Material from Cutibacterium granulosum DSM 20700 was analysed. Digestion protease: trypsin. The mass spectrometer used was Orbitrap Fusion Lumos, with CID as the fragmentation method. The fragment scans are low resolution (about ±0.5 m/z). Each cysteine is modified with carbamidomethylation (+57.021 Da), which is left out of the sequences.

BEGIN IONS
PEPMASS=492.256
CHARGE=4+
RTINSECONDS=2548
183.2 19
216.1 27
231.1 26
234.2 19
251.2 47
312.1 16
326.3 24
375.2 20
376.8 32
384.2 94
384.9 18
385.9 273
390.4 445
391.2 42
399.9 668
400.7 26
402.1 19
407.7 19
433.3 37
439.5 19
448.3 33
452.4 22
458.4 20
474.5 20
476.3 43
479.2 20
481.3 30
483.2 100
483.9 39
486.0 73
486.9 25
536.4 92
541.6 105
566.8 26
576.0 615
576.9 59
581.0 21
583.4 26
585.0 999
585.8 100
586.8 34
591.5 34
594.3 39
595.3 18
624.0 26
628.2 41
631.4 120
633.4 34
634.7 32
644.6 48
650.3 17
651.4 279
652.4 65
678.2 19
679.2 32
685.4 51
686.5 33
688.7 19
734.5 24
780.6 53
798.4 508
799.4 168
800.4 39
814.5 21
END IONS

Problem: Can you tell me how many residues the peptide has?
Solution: 17 residues.

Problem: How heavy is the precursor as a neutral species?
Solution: Neutral mass = 4 × (m/z − 1.00728) = 1964.995 Da.

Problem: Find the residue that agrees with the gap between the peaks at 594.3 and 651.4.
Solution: The match is glycine (G): gap 57.1, residue mass 57.0.

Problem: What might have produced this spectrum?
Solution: LHTELGFPTVTMHVNNR, probability 99%

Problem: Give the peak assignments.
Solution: b2+ (251.2), y6++ (385.9), y10+++ (390.4), b7++ (399.9), b8++ (448.3), b4+ (481.3), b13-H2O+++ (483.2), y9++ (536.4), y10-H2O++ (576.0), y10++ (585.0), b5+ (594.3), b5+ iso1 (595.3), b6-H2O+ (633.4), b6+ (651.4), b6+ iso1 (652.4), b7+ (798.4), b7+ iso1 (799.4)

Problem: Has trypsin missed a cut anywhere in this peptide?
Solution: None were missed.